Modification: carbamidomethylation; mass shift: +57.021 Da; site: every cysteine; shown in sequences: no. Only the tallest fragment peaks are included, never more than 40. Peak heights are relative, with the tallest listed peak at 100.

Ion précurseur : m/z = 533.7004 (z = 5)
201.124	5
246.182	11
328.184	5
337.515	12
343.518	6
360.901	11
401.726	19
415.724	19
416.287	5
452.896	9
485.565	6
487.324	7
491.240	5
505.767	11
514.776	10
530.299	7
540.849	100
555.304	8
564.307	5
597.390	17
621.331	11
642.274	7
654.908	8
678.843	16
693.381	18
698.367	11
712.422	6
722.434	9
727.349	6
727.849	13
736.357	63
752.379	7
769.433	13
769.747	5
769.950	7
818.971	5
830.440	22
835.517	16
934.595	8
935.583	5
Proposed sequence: HRALSQHPTVNDDLPNRIIAGLVK (prob. 0.90)
Modifications: none
Chemical formula: C116H194N38O34
Precursor mass error: +1.4 ppm
Bonds covered: 11 of 23
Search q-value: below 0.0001
Protein match: Flavin-containing monooxygenase 5 (Fmo5, P97872)
Species: Mus musculus
Order taken from the database: H1-Q6, P8-T9, P15-I19, G21-L22, V23-K24
Peak annotations: 246.182: y2, 416.287: y4, 487.324: y5, 540.849: y10++, 360.901: y10+++, 597.390: y11++, 654.908: y12++, 712.422: y13++, 769.433: y14++, 818.971: y15++, 693.381: b6, 830.440: b7, 415.724: b7++, 514.776: b9++, 343.518: b9+++, 564.307: b10++, 621.331: b11++, 678.843: b12++, 452.896: b12+++, 736.357: b13++, 491.240: b13+++, 505.767: b9-H2O++, 555.304: b10-H2O++, 727.349: b13-H2O++, 727.849: b13-NH3++, 530.299: precursor-NH3^5, 201.124: internal LS, 642.274: internal PTVNDD

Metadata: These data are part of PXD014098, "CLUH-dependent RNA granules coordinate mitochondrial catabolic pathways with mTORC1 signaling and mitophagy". Origin (species): Mus musculus. Conditions of this sample: material: primary hepatocytes; genotype: liver-specific Cluh knockout. Protease used: trypsin. Setup: Q Exactive, HCD.